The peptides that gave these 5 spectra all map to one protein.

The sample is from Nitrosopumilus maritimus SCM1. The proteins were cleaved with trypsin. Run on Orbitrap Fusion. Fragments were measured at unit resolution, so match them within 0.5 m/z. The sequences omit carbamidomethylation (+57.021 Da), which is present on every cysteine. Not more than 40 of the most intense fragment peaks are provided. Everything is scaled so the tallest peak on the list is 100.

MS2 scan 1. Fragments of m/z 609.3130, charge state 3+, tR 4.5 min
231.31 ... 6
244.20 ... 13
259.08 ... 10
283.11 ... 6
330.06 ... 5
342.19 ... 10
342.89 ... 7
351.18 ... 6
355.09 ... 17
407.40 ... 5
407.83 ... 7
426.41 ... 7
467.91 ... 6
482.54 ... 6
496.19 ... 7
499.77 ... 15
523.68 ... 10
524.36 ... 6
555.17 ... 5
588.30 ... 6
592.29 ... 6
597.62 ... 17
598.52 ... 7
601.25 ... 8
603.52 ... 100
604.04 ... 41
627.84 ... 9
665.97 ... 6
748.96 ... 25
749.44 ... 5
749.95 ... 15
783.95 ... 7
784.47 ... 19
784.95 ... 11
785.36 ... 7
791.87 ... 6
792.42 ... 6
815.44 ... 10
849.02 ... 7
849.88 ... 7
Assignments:
* 244.20 = y2
* 259.08 = b2
* 330.06 = b3
* 355.09 = y3-18
* 407.83 = y7(2+)
* 499.77 = y13(3+)
* 523.68 = y14(3+)
* 601.25 = y10(2+)
* 603.52 = precursor-18(3+)
* 748.96 = y13(2+)
* 784.47 = y14(2+)
* 791.87 = b14(2+)
* 849.02 = y15(2+)
Suggested sequence: EEAPAKEEKPSKEEPK
Posterior probability: 99%

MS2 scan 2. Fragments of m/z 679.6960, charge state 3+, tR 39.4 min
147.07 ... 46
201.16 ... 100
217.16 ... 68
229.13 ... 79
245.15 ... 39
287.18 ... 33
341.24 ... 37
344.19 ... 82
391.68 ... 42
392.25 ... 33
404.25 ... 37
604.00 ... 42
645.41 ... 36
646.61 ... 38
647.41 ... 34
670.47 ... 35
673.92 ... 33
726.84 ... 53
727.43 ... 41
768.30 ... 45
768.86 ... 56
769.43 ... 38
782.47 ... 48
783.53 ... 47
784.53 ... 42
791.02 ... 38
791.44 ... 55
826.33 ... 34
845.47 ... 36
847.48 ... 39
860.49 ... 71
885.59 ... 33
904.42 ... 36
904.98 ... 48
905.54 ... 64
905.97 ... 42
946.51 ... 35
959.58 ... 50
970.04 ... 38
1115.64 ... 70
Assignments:
* 147.07 = y1
* 201.16 = a2
* 229.13 = b2
* 344.19 = b3
* 404.25 = y3
* 604.00 = y15(3+)
* 645.41 = y5
* 670.47 = y11(2+)
* 673.92 = precursor-18(3+)
* 726.84 = y12(2+)
* 782.47 = y6
* 791.02 = y13(2+)
* 847.48 = y14(2+)
* 904.98 = y15(2+)
Suggested sequence: VEDIKIEEDLAHQIWAK
Posterior probability: 99%

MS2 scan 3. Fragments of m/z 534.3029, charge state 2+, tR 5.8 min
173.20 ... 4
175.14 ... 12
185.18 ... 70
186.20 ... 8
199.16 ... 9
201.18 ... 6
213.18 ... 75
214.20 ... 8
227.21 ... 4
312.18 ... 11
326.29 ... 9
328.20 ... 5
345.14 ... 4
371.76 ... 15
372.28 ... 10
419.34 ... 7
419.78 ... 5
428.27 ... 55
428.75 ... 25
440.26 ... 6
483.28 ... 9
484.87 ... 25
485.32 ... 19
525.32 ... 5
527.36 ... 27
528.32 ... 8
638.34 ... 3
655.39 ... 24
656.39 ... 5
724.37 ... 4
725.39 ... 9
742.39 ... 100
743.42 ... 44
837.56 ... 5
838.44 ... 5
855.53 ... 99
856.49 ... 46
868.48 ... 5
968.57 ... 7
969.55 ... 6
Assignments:
* 175.14 = y1
* 185.18 = a2
* 213.18 = b2
* 312.18 = y2
* 326.29 = b3
* 328.20 = y5(2+)
* 371.76 = y6(2+)
* 419.34 = y7-18(2+)
* 428.27 = y7(2+)
* 440.26 = y3
* 484.87 = y8(2+)
* 525.32 = precursor-18(2+)
* 527.36 = y4
* 528.32 = y4 isotope
* 638.34 = y5-17
* 655.39 = y5
* 656.39 = y5 isotope
* 724.37 = y6-18
* 725.39 = y6-17
* 742.39 = y6
* 743.42 = y6 isotope
* 837.56 = y7-18
* 838.44 = y7-17
* 855.53 = y7
* 856.49 = y7 isotope
* 968.57 = y8
Suggested sequence: VLLSQSQHR
Posterior probability: 99%

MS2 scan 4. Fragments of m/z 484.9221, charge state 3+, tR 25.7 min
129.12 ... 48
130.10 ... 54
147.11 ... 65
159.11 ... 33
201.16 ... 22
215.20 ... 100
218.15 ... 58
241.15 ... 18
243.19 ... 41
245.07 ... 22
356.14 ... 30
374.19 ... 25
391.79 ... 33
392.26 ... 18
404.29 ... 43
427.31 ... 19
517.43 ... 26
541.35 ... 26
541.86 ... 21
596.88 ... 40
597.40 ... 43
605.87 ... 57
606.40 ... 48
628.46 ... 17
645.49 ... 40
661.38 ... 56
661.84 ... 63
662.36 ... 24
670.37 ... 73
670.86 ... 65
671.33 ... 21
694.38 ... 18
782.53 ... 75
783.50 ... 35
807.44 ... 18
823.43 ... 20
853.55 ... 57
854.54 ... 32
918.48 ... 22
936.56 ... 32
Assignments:
* 129.12 = y1-18
* 147.11 = y1
* 159.11 = immonium W
* 201.16 = y2-17
* 215.20 = a2
* 218.15 = y2
* 243.19 = b2
* 391.79 = y6(2+)
* 404.29 = y3
* 427.31 = y7(2+)
* 517.43 = y4
* 541.35 = y9(2+)
* 605.87 = y10(2+)
* 628.46 = y5-17
* 645.49 = y5
* 670.37 = y11(2+)
* 782.53 = y6
* 783.50 = y6 isotope
* 853.55 = y7
* 854.54 = y7 isotope
* 918.48 = b8-18
* 936.56 = b8
Suggested sequence: IEEDLAHQIWAK
Posterior probability: 99%

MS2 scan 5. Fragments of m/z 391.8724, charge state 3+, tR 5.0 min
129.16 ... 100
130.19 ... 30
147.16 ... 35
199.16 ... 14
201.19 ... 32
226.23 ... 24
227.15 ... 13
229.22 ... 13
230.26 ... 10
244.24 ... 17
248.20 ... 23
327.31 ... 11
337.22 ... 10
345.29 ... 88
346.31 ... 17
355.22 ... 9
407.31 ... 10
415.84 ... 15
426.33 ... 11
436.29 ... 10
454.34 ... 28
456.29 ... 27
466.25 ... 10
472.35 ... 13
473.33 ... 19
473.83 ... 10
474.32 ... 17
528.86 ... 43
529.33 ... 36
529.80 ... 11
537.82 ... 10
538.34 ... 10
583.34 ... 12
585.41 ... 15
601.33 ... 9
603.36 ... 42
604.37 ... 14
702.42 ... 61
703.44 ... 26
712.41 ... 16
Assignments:
* 129.16 = y1-18
* 147.16 = y1
* 201.19 = a2
* 229.22 = b2
* 248.20 = y2
* 345.29 = y3
* 456.29 = y4-18
* 472.35 = b4
* 473.33 = y8(2+)
* 474.32 = y4
* 537.82 = y9(2+)
* 603.36 = y5
* 604.37 = y5 isotope
* 702.42 = y6
* 703.44 = y6 isotope
Suggested sequence: VEDKVEEPTK
Posterior probability: 99%

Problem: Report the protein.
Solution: Large ribosomal subunit protein eL31 (rpl31e, A9A1I0).

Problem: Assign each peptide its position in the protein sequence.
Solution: VLLSQSQHR (16-24), VEDIKIEEDLAHQIWAK (42-58), IEEDLAHQIWAK (47-58), VEDKVEEPTK (101-110), EEAPAKEEKPSKEEPK (138-153).

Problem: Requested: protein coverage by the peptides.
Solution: Out of 187 residues, 52; that is 28%.